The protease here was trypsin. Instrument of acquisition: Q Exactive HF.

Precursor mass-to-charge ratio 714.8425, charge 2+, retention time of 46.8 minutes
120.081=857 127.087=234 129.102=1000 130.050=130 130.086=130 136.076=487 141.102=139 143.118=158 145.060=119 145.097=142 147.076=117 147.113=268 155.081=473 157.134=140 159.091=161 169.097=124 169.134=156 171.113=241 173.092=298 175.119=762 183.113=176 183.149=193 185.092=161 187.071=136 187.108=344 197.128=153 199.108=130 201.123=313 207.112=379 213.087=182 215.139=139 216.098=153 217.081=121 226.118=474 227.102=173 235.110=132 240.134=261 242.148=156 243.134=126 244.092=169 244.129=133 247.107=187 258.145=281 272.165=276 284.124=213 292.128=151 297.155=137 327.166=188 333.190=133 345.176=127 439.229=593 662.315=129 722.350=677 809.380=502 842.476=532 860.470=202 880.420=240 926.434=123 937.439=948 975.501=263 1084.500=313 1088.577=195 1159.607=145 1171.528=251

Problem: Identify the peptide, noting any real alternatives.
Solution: SGLSFGASPADYTR
Conf.: high
Competing matches: none in contention

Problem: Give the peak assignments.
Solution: {"imm(F)": 120.08, "imm(Y)": 136.08, "b2": 145.06, "y1": 175.12, "internal GAS": 216.10, "b3-18": 240.13, "b3": 258.15, "internal PAD": 284.12, "internal SFG": 292.13, "b4-18": 327.17, "b4": 345.18, "y3": 439.23, "y13-18^2+": 662.32, "y6": 722.35, "y7": 809.38, "y8": 880.42, "y9": 937.44, "y10": 1084.50, "y11": 1171.53}

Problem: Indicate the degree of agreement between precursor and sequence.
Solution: Using the theoretical m/z of 714.8413, one obtains an error of +1.6 ppm.

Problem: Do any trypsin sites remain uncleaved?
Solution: None were missed.

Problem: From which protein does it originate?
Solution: Mitochondrial outer membrane protein OM14 C-terminal domain-containing protein (CNMCM8927_004955, A0AAN5YXT2, Aspergillus lentulus), residues 316 to 329 (shared; other genes: 4).